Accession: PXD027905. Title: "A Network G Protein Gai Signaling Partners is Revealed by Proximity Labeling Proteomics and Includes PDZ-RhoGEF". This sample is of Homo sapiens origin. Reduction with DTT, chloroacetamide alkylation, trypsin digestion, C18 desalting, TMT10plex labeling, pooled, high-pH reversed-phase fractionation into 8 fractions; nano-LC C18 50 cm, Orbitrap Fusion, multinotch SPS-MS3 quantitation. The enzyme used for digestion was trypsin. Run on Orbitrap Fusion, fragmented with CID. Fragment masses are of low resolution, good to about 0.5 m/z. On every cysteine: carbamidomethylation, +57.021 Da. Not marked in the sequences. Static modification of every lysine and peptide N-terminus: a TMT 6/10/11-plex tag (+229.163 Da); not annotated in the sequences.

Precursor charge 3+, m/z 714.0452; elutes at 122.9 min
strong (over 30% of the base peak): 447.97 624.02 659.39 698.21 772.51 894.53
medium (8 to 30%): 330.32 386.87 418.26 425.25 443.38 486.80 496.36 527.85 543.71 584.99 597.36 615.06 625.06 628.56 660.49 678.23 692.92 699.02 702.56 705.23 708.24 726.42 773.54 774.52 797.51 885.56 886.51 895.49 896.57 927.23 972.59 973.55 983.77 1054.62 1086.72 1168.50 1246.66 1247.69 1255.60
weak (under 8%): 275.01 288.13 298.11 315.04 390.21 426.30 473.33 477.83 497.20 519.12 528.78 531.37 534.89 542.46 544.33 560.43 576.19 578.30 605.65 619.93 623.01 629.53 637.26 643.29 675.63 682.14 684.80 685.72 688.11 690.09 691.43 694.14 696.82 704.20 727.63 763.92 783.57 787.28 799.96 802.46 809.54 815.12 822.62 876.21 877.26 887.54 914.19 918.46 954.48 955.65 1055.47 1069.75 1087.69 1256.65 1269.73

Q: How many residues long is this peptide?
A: Residues: 17.

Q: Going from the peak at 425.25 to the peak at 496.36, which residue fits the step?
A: The separation is 71.11, consistent with alanine (A) at residue mass 71.04.

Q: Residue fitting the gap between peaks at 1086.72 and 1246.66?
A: Subtraction gives 159.94, which matches the residue mass of cysteine (C) with carbamidomethylation (160.03).

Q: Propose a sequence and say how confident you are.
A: GMLQLLSNCPAETAHLR
Conf.: 99%

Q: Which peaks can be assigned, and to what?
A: y8 at 894.53; b9(2+) at 624.02; b5 or b12(2+) at 772.51; b4 at 659.39; y8(2+) at 447.97; y8 13C at 895.49; b6 at 885.56; b5(2+) at 386.87; y11(2+) at 628.56; b16(2+) at 983.77; y3 at 425.25; y9(2+) at 527.85; b7 at 972.59; y5 at 597.36; b6 13C at 886.51; y7 at 797.51; b15(2+) at 927.23; b8(2+) at 543.71; b8 at 1086.72; y11 at 1255.60; y9 at 1054.62; b9 at 1246.66; b9-H2O(2+) at 615.06; y4 at 496.36; b9 13C at 1247.69; b4(2+) at 330.32; y10(2+) at 584.99; b4 13C at 660.49; y10 at 1168.50; y6 at 726.42; b7 13C at 973.55; b2 at 418.26; y9 13C at 1055.47; b8 13C at 1087.69; y11 13C at 1256.65; b3 at 531.37; y4 13C at 497.20; y3 13C at 426.30; y2 at 288.13